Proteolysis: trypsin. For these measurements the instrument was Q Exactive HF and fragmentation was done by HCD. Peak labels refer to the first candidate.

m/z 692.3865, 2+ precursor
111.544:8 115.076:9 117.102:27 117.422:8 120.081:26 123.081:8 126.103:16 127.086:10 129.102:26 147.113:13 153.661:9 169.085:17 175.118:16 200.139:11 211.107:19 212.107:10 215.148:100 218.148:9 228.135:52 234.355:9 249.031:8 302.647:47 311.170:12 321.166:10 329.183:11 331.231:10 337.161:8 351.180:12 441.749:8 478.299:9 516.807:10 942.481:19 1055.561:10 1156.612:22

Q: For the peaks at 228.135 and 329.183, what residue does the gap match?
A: A gap of 101.048 fits threonine (T), residue mass 101.048.

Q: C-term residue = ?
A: The residue is lysine (K).

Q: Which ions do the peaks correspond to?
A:
| m/z | ion |
|---|---|
| 147.11 | y1+ +K |
| 218.15 | y2+ +A |
| 331.23 | y3+ +L |
| 478.30 | y4+ +F |
| 942.48 | y8+ |
| 1055.56 | y9+ +L |
| 1156.61 | y10+ +T |
| 228.14 | b2+ +VQ |
| 329.18 | b3+ +T |
| 129.10 | y1-H2O+ |
| 211.11 | b2-NH3+ |
| 311.17 | b3-H2O+ |
| 200.14 | a2+ |
| 120.08 | imm. F |

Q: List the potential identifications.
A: VQTLSFTEFLAK
Confidence: confident